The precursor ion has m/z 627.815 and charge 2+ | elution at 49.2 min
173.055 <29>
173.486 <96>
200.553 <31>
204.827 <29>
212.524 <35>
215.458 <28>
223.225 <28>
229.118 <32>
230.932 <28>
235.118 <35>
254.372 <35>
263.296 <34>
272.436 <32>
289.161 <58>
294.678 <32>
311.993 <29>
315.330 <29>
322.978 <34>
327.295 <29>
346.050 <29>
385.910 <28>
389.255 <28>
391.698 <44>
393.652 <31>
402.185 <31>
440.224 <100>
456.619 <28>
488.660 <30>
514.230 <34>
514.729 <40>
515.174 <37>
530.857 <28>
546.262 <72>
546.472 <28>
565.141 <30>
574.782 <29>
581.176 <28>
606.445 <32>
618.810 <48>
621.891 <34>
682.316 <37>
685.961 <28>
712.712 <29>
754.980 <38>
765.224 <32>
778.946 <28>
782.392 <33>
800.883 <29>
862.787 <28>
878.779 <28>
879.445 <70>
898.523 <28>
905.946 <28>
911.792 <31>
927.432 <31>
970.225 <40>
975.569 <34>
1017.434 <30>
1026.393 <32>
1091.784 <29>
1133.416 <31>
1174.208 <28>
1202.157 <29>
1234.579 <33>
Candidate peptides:
1. EVFPHVAADNR, probability 99%
Mods: none
Molecular formula: C55H83N17O17
Matched intensity: 20%
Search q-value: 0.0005
Protein: mannose-1-phosphate guanylyltransferase (CHLRE_16g672800v5, A8J3F9)
Protein positions: 196-206
Organism: Chlamydomonas reinhardtii
Residues whose order the peaks leave open: E1-V2, H5-V6, A7-D9, N10-R11
Explained peaks: 229.118 is b2, 289.161 is y2, 391.698 is y7++, 440.224 is y8++, 546.262 is y5, 618.810 is prec-H2O++, 782.392 is y7, 879.445 is y8

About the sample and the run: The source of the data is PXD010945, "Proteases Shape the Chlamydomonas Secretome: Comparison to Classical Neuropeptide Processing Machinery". Organism(s): Chlamydomonas reinhardtii. Sample details: material: soluble secretome of mating gametes; extract: SDS-PAGE gel slice, tryptic digest. Protease used: trypsin. MS instrument: Orbitrap Fusion.